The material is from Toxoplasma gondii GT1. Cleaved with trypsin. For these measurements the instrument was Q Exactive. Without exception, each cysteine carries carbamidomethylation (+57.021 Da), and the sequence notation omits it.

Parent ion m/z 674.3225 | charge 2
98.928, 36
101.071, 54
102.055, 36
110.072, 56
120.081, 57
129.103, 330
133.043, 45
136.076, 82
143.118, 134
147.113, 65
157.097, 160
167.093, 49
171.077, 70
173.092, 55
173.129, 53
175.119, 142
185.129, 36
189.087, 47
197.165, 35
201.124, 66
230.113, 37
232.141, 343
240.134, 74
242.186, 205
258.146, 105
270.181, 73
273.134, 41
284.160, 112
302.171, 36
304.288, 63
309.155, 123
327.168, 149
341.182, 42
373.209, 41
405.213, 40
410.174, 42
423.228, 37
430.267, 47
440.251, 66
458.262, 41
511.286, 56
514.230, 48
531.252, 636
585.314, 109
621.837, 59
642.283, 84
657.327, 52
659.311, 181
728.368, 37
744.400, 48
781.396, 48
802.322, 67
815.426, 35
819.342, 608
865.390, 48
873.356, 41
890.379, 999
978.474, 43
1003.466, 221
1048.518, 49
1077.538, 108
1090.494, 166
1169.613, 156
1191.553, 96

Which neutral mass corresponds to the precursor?
Evaluating 2 × (m/z − 1.00728) gives 1346.630 Da.

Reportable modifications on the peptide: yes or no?
Modifications to report: none.

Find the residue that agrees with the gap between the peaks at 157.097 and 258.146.
Gap of 101.049 observed, consistent with residue mass 101.048 for threonine (T).

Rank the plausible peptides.
GVTSLACQPSDGR (99%)

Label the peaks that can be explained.
m/z 890.379: y8
m/z 531.252: y5
m/z 819.342: y7
m/z 232.141: y2
m/z 129.103: a2
m/z 1003.466: y9
m/z 659.311: y6
m/z 1090.494: y10
m/z 157.097: b2
m/z 327.168: b4-H2O
m/z 175.119: y1
m/z 284.160: internal TSL-H2O
m/z 258.146: b3
m/z 1191.553: y11
m/z 642.283: y6-NH3
m/z 240.134: b3-H2O
m/z 171.077: internal TS-H2O
m/z 802.322: y7-NH3
m/z 440.251: b5-H2O
m/z 201.124: internal VT
m/z 511.286: b6-H2O
m/z 101.071: imm. Q
m/z 173.129: internal VT-CO
m/z 514.230: y5-NH3
m/z 189.087: internal TS
m/z 430.267: a5
m/z 133.043: imm. C(cam)
m/z 410.174: y7^2
m/z 458.262: b5
m/z 373.209: internal TSLA
m/z 873.356: y8-NH3
m/z 185.129: internal LA
m/z 302.171: internal TSL

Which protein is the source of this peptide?
NLE (NUC135) domain-containing protein (TGGT1_309950, S7US67), residues 435 to 447.

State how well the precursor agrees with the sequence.
Theoretical m/z = 674.3197, thus error = +4.1 ppm.

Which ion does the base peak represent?
The peak at m/z 890.379 is assigned to y8, which represents the last 8 residues (ACQPSDGR), charge 1+.